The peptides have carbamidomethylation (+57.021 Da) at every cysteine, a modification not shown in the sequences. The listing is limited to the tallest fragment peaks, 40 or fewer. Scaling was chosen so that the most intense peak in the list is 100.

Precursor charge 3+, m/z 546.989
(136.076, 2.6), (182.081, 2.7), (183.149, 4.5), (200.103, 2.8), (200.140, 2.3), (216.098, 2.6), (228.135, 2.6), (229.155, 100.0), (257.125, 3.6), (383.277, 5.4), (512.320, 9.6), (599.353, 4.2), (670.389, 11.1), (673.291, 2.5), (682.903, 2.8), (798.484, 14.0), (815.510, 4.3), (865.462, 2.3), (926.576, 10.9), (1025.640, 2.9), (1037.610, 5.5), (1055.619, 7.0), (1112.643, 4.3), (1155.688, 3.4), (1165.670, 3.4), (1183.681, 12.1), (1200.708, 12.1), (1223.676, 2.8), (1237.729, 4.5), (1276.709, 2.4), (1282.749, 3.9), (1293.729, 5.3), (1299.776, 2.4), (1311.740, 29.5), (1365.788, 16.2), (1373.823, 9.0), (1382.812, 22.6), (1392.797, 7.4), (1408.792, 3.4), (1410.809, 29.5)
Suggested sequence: RLIESAKKEGAQVPL
Assignment confidence: 0.99
Chemical formula: C72H127N21O22
Monoisotopic mass: 1637.9465 Da
Matched intensity: 78%
Bond coverage: 11 of 14
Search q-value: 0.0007
From protein: Probable methylmalonate-semialdehyde/malonate-semialdehyde dehydrogenase [acylating], mitochondrial (alh-8, P52713)
Position in protein: 359-373
Precursor neutral mass: 1637.945 Da
Peak assignments: 200.103 (internal AQ), 200.140 (internal AK), 228.135 (internal QV), 229.155 (y2), 257.125 (internal GAQ), 383.277 (b3), 512.320 (b4), 599.353 (b5), 670.389 (b6), 798.484 (b7), 926.576 (b8), 1037.610 (b9-H2O), 1055.619 (b9), 1112.643 (b10), 1155.688 (a11), 1165.670 (b11-H2O), 1183.681 (b11), 1293.729 (b12-H2O), 1311.740 (b12), 1382.812 (a13), 1392.797 (b13-H2O), 1410.809 (b13)

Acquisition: Organism: Caenorhabditis elegans. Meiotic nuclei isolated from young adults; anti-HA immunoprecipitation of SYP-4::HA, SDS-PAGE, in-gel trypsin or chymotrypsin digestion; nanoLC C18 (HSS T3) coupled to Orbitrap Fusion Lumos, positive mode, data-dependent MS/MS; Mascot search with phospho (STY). Proteolysis was carried out with chymotrypsin.